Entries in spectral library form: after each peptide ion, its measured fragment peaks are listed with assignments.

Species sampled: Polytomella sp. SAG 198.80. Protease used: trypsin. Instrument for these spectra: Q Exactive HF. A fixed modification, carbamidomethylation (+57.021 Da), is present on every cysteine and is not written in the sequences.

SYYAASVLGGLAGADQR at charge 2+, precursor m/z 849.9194
  110.071 -- 3
  120.080 -- 3
  129.101 -- 4
  136.075 -- 6 <Imm-Y>
  171.112 -- 2
  175.118 -- 7 <y1>
  211.143 -- 3
  211.372 -- 3
  223.106 -- 4 <a2>
  230.080 -- 3
  235.106 -- 3
  244.163 -- 5
  251.101 -- 4 <b2>
  277.117 -- 2
  285.131 -- 3
  303.175 -- 19 <y2>
  311.170 -- 3
  318.109 -- 3
  342.174 -- 3
  358.214 -- 2
  366.176 -- 3
  375.163 -- 3
  384.198 -- 4
  398.166 -- 2 <int(YYA)>
  403.170 -- 4
  414.166 -- 7 <b3>
  419.192 -- 3
  447.227 -- 3
  467.188 -- 3 <b4-H2O>
  469.209 -- 3
  485.197 -- 7 <b4>
  495.269 -- 4
  511.217 -- 4
  522.261 -- 3
  530.248 -- 4
  538.219 -- 4 <b5-H2O>
  546.261 -- 9 <y5>
  590.300 -- 5
  617.301 -- 8 <y6>
  670.333 -- 13
  699.310 -- 12
  702.405 -- 7
  735.356 -- 26
  767.362 -- 8
  777.328 -- 8
  782.376 -- 7
  787.402 -- 29 <y8>
  804.407 -- 8
  817.440 -- 11
  833.364 -- 7
  844.419 -- 100 <y9>
  911.432 -- 9
  957.502 -- 84 <y10>
  976.494 -- 11
  989.468 -- 17
  1035.375 -- 10
  1056.557 -- 41 <y11>
  1063.526 -- 25
  1103.524 -- 62
  1143.588 -- 51 <y12>
  1179.527 -- 21
  1184.640 -- 56
  1202.581 -- 80
  1214.631 -- 37 <y13>
Confidence: very strong, 99%

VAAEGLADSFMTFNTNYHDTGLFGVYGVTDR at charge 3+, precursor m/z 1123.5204
  120.081 -- 2 <Imm-F>
  143.117 -- 2 <a2>
  171.112 -- 5 <b2>
  175.119 -- 3 <y1>
  201.087 -- 2 <int(AE)>
  213.086 -- 3
  242.149 -- 5 <b3>
  258.108 -- 3 <int(AEG)>
  261.156 -- 2
  283.139 -- 2
  300.155 -- 2 <int(EGL)>
  303.894 -- 2
  329.143 -- 4 <int(AAEG)>
  343.196 -- 3
  350.133 -- 2 <int(DSF)>
  353.180 -- 2 <b4-H2O>
  357.178 -- 2 <int(GLAD)>
  360.155 -- 3
  372.166 -- 6
  391.192 -- 5 <y3>
  397.204 -- 2
  400.224 -- 2
  414.232 -- 5
  424.221 -- 2
  428.212 -- 3 <b5>
  429.245 -- 18
  439.254 -- 2
  442.224 -- 6
  443.203 -- 8
  460.231 -- 2
  490.260 -- 2 <y4>
  496.274 -- 4
  513.282 -- 4
  541.297 -- 5 <b6>
  547.283 -- 11 <y5>
  556.286 -- 10
  572.303 -- 2
  576.309 -- 4
  607.240 -- 3
  703.357 -- 7
  710.345 -- 27 <y6>
  851.404 -- 6
  866.441 -- 34 <y8>
  1013.496 -- 38 <y9>
  1053.508 -- 12
  1077.006 -- 10
  1089.000 -- 14
  1095.513 -- 8
  1108.511 -- 34
  1131.026 -- 10
  1139.019 -- 28 <y20(2+)>
  1165.562 -- 11
  1183.608 -- 33 <y11>
  1196.558 -- 11
  1204.546 -- 26 <y21(2+)>
  1265.109 -- 22
  1284.649 -- 80 <y12>
  1321.585 -- 30
  1379.596 -- 23
  1399.677 -- 71 <y13>
  1405.644 -- 30
  1415.132 -- 21
  1536.738 -- 100 <y14>
  1699.803 -- 51 <y15>
Confidence: very strong, 99%

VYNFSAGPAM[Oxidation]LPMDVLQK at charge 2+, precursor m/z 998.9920
  120.080 -- 2 <Imm-F>
  129.101 -- 2 <y1-H2O>
  136.075 -- 5 <Imm-Y>
  147.112 -- 2 <y1>
  175.118 -- 3
  210.025 -- 2
  210.681 -- 2
  215.138 -- 2
  228.134 -- 2
  234.122 -- 5
  235.142 -- 4 <a2>
  240.132 -- 2
  242.148 -- 2
  258.143 -- 4 <y2-NH3>
  263.138 -- 4 <b2>
  275.171 -- 3 <y2>
  278.112 -- 5
  299.170 -- 2
  303.900 -- 5
  311.169 -- 2
  316.128 -- 2 <int(PAM[Oxidation])>
  326.172 -- 2
  331.139 -- 5
  332.160 -- 2 <int(AM[Oxidation]L)>
  344.125 -- 4 <int(PMD)>
  375.161 -- 2
  377.180 -- 9 <b3>
  388.251 -- 6 <y3>
  402.177 -- 4
  415.194 -- 3
  422.237 -- 3
  429.211 -- 3 <int(PAM[Oxidation]L)>
  441.201 -- 6
  443.191 -- 4 <int(PMDV)>
  467.187 -- 2
  477.174 -- 3
  486.236 -- 6
  487.321 -- 6 <y4>
  493.272 -- 4
  545.308 -- 4
  556.268 -- 8
  581.296 -- 3 <y10(2+)>
  602.346 -- 4 <y5>
  664.308 -- 9 <b6-H2O>
  709.404 -- 6
  772.321 -- 6
  802.306 -- 6
  830.438 -- 100 <y7>
  874.454 -- 7
  943.510 -- 24 <y8>
  1046.494 -- 13
  1071.421 -- 15
  1167.495 -- 18
  1194.642 -- 23 <y11-CH4SO>
  1218.486 -- 47
  1251.645 -- 45
  1262.616 -- 37
  1274.591 -- 35
  1315.662 -- 29 <y12>
  1322.691 -- 18
  1331.576 -- 18
  1409.712 -- 18
  1473.723 -- 23 <y14>
  1489.645 -- 21
Confidence: very strong, 99%

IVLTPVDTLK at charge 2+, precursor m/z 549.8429
  120.081 -- 11
  129.102 -- 8 <y1-H2O>
  136.075 -- 4
  147.112 -- 6 <y1>
  175.118 -- 6
  185.164 -- 28 <a2>
  197.128 -- 7
  213.159 -- 17 <b2>
  215.138 -- 19
  228.133 -- 11
  243.132 -- 12
  248.159 -- 6
  258.144 -- 6
  261.154 -- 6
  276.133 -- 9
  296.197 -- 4
  312.154 -- 11 <int(PVD)>
  324.192 -- 5
  336.699 -- 6 <y6(2+)>
  342.201 -- 5
  344.178 -- 7
  356.215 -- 4
  361.245 -- 9 <y3>
  374.237 -- 5
  395.192 -- 7
  413.201 -- 16 <int(TPVD)>
  422.239 -- 4
  457.260 -- 11
  474.256 -- 13
  476.270 -- 18 <y4>
  487.317 -- 5
  496.242 -- 4
  508.274 -- 6
  526.286 -- 6 <int(PVDTL)>
  531.275 -- 57
  540.309 -- 7
  557.285 -- 4
  570.267 -- 7
  575.337 -- 6 <y5>
  609.319 -- 10
  616.363 -- 7
  627.336 -- 7
  644.358 -- 40
  653.379 -- 13
  661.315 -- 5
  672.390 -- 100 <y6>
  680.358 -- 5
  683.356 -- 15
  722.403 -- 6
  729.432 -- 9
  753.403 -- 24
  757.440 -- 34
  770.384 -- 65
  773.437 -- 45 <y7>
  783.418 -- 5
  813.476 -- 6
  830.497 -- 52
  856.508 -- 22
  869.448 -- 52
  886.519 -- 96 <y8>
  901.439 -- 25
  929.557 -- 25
  983.494 -- 31
  998.486 -- 16
Confidence: very strong, 99%